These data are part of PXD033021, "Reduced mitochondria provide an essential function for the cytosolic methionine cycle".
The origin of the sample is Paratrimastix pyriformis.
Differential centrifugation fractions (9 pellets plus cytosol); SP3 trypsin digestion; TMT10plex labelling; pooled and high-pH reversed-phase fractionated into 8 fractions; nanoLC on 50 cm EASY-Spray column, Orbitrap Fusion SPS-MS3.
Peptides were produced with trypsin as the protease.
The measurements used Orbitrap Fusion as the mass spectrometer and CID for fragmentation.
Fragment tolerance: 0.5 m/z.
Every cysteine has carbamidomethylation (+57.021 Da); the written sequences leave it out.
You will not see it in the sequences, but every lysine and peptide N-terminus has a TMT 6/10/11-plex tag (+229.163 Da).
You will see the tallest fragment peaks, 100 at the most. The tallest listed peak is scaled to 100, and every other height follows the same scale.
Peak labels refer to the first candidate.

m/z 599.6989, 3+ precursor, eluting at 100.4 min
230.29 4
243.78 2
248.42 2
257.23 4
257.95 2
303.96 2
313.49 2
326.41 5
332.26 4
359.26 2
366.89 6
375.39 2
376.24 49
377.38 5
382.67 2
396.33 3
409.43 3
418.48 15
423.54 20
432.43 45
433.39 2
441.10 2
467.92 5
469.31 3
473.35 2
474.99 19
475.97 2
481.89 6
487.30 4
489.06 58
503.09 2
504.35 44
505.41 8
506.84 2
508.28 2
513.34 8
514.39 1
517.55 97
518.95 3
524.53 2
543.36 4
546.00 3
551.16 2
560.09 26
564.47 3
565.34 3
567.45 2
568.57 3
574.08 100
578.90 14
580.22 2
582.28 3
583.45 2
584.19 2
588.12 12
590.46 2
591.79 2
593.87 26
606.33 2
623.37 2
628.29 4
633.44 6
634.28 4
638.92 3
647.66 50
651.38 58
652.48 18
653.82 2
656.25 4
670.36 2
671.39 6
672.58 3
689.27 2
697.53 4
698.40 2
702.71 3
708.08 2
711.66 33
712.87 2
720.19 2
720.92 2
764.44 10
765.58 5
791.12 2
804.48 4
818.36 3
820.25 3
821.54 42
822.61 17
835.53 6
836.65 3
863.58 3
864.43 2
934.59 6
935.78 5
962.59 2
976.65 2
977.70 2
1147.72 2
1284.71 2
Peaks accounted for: 376.24 is y_1, 504.35 is y_2, 651.38 is y_3, 764.44 is y_4, 821.54 is y_5, 934.59 is y_6, 524.53 is y_7++, 469.31 is b_3, 606.33 is b_4, 332.26 is b_5++, 863.58 is b_7, 432.43 is b_7++, 489.06 is b_8++, 517.55 is b_9++, 574.08 is b_10++, 647.66 is b_11++, 711.66 is b_12++, 487.30 is y_2-NH3, 804.48 is y_5-NH3, 588.12 is y_9-NH3++, 423.54 is b_7-H2O++, 593.87 is p-H2O+++, 377.38 is y_1 iso1, 505.41 is y_2 iso1, 652.48 is y_3 iso1, 765.58 is y_4 iso1, 822.61 is y_5 iso1, 864.43 is b_7 iso1
Sequence: PAAHGSLIGIFQK (secure)
Formula: C78[13C]8H139N19[15N]2O20; Share of listed intensity explained: 74%; Bond coverage: 10 of 12; Protein: Cobalamin synthesis protein P47K (PAPYR_6463, A0ABQ8UME8); Position in protein: 912-924; Neutral mass: 1796.075 Da; Residues the ladder does not order: P1-A3